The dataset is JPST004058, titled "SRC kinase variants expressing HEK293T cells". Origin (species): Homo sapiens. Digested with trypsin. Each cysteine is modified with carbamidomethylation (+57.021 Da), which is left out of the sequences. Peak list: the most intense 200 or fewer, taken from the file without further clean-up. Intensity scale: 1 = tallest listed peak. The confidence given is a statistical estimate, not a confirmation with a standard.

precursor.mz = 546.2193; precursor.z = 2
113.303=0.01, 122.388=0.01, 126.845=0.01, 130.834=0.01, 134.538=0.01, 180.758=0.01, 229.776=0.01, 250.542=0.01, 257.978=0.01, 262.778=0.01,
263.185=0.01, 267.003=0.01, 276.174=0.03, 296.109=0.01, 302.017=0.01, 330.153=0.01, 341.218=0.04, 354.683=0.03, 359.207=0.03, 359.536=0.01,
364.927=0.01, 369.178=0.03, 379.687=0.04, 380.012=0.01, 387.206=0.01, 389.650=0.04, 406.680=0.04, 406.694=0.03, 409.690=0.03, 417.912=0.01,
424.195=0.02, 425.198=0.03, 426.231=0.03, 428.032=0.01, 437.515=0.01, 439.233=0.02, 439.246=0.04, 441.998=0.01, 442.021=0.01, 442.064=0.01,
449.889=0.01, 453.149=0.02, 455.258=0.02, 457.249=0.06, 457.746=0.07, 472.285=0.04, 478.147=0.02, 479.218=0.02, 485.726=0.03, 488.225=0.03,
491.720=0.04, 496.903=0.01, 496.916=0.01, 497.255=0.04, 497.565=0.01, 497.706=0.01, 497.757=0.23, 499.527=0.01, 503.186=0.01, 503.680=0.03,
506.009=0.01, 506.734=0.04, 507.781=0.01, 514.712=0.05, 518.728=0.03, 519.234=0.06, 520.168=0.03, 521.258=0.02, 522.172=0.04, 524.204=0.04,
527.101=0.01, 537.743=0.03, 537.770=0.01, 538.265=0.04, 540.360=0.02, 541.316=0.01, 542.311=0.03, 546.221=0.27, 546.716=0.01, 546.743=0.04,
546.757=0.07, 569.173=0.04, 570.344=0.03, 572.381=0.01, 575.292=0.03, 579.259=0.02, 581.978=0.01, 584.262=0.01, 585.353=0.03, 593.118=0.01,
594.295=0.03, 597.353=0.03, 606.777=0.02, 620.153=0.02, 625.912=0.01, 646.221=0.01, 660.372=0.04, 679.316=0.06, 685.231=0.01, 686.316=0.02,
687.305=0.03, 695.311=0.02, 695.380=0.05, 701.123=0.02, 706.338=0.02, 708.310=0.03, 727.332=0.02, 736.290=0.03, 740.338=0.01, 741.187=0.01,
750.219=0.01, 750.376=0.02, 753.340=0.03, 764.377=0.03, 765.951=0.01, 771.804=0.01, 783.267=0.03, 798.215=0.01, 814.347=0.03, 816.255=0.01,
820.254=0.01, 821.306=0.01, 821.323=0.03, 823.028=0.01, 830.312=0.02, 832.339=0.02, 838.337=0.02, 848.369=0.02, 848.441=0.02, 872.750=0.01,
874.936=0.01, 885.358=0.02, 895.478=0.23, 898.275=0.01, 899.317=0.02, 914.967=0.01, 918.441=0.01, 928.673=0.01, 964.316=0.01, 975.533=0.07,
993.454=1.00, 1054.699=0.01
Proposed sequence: RS(ph)ES(ph)LSPR
Reliability: 90%
Chemical formula: C37H68N14O20P2; Calculated mass: 1090.4210 Da; Error: +2.8 ppm; Share of listed intensity explained: 11%; Bond coverage: 4 of 7; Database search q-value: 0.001; Source protein: Protein SCAF11 (SCAF11, Q99590); Protein's organism: Homo sapiens; Neutral mass: 1090.424 Da
Fragment assignments:
a2: 296.11
y3: 359.21
b3: 453.15
y4-NH3: 455.26
y4: 472.29
b4-H3PO4: 522.17
y5-H3PO4: 541.32
precursor^2: 546.22
b4: 620.15
b6: 820.25
b7-H2O: 899.32